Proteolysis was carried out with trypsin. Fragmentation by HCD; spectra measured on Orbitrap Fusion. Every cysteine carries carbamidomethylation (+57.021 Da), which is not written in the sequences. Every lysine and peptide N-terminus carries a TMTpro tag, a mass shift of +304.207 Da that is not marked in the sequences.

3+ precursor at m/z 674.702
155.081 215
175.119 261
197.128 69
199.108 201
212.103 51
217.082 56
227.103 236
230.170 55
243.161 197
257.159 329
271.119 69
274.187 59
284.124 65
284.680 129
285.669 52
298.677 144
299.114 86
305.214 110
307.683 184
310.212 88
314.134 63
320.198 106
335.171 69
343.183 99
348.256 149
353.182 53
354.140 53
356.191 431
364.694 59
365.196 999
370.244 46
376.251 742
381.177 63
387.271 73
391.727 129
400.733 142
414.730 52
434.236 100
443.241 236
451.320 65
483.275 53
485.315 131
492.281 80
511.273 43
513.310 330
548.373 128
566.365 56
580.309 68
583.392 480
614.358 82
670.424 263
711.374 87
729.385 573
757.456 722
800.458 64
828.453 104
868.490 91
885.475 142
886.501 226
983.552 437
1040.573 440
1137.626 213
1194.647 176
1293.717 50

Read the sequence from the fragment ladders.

Taking the precursor at m/z 674.702 with its charge of 3+, we get a neutral mass of 2021.084 Da.

Here is the y series, read from the C-terminus and starting from water plus a proton (19.018):
y1 175.119: +156.101 = R
y2 274.187: +99.068 = V
y3 387.271: +113.084 = L/I
y5 583.392: +196.121 = a gap, perhaps P + V
y6 670.424: +87.032 = S
y7 757.456: +87.032 = S
y8 886.501: +129.045 = E
y9 983.552: +97.051 = P
y10 1040.573: +57.021 = G
y11 1137.626: +97.053 = P
y12 1194.647: +57.021 = G
y13 1293.717: +99.070 = V
Interval from the last y ion to the full peptide (MH+): 728.37 = residues not identified by this step

b series, N-terminal end first, starting from the mass of a proton (1.007):
b1 376.251: +375.244 = A with the terminal +304.21
b2 513.310: +137.059 = H
b3 614.358: +101.048 = T
b4 729.385: +115.027 = D
b5 828.453: +99.068 = V
b6 885.475: +57.022 = G

That gives AHTDVGPGPESS{196.121}LVR; these steps do not settle the rest. I and L are not distinguished.

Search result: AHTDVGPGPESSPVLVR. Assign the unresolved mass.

196.121: PV, 196.121 by calculation
The peptide's calculated mass is 2021.087 Da.

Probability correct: 0.99
Marked peaks: int. GP 155.081; y1 175.119; int. PV 197.128; int. PE-CO 199.108; int. GPG 212.103; int. TD 217.082; int. PE 227.103; b2++ 257.159; y2 274.187; int. GPE 284.124; b3-H2O++ 298.677; tag ion 305.214; b3++ 307.683; int. PVL 310.212; int. PES 314.134; a1 348.256; int. HTD 354.140; b4-H2O++ 356.191; b4++ 365.196; y3-NH3 370.244; b1 376.251; int. PGPE 381.177; y3 387.271; b5++ 414.730; b6-H2O++ 434.236; b6++ 443.241; y9-H2O++ 483.275; a2 485.315; y9++ 492.281; b8-H2O++ 511.273; b2 513.310; y5-NH3 566.365; y5 583.392; b3 614.358; y6 670.424; b4-H2O 711.374; b4 729.385; y7 757.456; a5 800.458; b5 828.453; y8-H2O 868.490; b6 885.475; y8 886.501; y9 983.552; y10 1040.573; y11 1137.626; y12 1194.647; y13 1293.717